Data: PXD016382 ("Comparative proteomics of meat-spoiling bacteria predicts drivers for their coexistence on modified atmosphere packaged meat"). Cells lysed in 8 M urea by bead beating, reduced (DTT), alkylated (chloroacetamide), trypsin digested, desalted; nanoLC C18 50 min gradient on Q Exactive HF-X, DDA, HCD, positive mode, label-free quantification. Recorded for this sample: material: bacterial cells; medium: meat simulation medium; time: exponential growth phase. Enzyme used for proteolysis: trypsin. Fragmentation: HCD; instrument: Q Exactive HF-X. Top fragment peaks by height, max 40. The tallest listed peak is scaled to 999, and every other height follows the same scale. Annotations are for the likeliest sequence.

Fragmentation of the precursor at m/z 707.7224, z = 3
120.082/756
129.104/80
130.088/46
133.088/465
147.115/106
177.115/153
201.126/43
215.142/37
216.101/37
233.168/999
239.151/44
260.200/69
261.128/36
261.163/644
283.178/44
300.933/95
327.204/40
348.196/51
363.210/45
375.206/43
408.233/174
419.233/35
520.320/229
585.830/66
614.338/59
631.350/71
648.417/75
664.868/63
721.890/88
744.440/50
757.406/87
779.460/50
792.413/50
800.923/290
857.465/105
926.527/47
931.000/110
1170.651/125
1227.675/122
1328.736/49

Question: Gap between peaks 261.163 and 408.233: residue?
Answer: A difference of 147.070 is observed; it matches phenylalanine (F), residue mass 147.068.

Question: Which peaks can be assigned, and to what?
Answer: 147.115 [y1 +K] | 260.200 [y2 +L] | 520.320 [y4 +PY] | 648.417 [y5 +K] | 779.460 [y6 +M] | 926.527 [y7 +F] | 1170.651 [y9 +PF] | 585.830 [y9^2] | 1227.675 [y10 +G] | 614.338 [y10^2] | 664.868 [y11^2 +T] | 721.890 [y12^2 +N] | 757.406 [y13^2 +A] | 800.923 [y14^2 +S] | 857.465 [y15^2 +I] | 931.000 [y16^2 +F] | 261.163 [b2 +FL] | 408.233 [b3 +F] | 129.104 [y1-H2O] | 130.088 [y1-NH3] | 792.413 [b14-H2O^2] | 233.168 [a2] | 201.126 [internal IS] | 216.101 [internal NT] | 261.128 [internal PY] | 348.196 [internal FIS] | 419.233 [internal FISA] | 120.082 [imm F]

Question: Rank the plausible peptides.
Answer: FLFISANTGPFFMKPYLK (secure, 99%)

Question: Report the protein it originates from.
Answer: NAD-dependent epimerase/dehydratase family protein (KII88_02010, A0AB35FXE3, Leuconostoc gelidum), residues 112 to 129.

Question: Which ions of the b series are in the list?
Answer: b2 and b3.

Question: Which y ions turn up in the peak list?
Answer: y1, y2, y4, y5, y6, y7, y9, y10, y11, y12, y13, y14, y15 and y16.